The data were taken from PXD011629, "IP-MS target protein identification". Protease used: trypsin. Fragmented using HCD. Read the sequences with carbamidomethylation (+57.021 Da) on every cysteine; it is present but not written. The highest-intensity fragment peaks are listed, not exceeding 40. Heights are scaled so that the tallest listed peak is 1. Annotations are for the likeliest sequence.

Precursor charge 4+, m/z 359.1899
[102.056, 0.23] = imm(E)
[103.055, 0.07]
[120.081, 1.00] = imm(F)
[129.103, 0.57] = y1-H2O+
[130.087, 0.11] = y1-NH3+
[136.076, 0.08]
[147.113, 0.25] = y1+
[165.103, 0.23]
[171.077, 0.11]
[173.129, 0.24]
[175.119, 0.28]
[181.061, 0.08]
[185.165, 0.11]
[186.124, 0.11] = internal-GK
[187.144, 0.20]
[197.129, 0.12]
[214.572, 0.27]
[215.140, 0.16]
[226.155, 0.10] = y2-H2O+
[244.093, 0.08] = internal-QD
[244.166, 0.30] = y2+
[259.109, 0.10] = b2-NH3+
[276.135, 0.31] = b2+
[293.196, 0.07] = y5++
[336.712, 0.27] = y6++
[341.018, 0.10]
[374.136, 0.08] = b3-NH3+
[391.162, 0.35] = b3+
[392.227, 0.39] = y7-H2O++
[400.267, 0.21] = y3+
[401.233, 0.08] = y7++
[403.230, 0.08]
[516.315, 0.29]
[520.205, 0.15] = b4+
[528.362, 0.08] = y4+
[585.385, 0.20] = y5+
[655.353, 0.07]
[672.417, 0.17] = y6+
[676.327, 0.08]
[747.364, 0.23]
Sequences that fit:
  FQDELESGKRPK - confident, 99%
Calculated mass: 1432.7310 Da
Intensity explained: 65%
Measured neutral mass: 1432.730 Da